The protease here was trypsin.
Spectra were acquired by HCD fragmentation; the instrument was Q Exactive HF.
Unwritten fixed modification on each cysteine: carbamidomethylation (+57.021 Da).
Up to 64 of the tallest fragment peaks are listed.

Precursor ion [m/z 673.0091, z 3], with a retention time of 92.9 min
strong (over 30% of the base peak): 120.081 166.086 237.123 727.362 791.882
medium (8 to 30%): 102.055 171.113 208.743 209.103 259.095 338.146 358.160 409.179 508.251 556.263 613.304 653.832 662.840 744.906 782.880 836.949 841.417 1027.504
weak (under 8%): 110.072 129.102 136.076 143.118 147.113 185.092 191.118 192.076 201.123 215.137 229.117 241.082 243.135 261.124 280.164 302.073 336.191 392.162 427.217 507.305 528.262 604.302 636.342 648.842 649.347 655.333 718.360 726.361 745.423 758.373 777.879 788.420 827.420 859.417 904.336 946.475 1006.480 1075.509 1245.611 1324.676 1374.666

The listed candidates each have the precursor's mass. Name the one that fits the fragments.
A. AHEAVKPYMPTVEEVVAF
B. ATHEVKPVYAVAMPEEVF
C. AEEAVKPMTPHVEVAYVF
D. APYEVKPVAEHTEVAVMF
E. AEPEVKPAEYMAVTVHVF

A.

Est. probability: 0.99
Labelled peaks:
b14²⁺	791.882
y1	166.086
y2	237.123
F immonium	120.081
b13²⁺	727.362
b2	209.103
b5	508.251
b12²⁺	662.840
b15²⁺	841.417
b9	1027.504
E immonium	102.055
internal PTVEE	556.263
b12-H2O²⁺	653.832
b3	338.146
b11²⁺	613.304
internal AV	171.113
b4	409.179
internal VEE	358.160
b14-H2O²⁺	782.880
internal PTVEEV	655.333
internal PTVE	427.217
internal VE	229.117
b6	636.342
b13-H2O²⁺	718.360
internal PY	261.124
internal AV-CO	143.118
internal PYM	392.162
b11-H2O²⁺	604.302
Y immonium	136.076
internal TV	201.123
H immonium	110.072
b12	1324.676
y3	336.191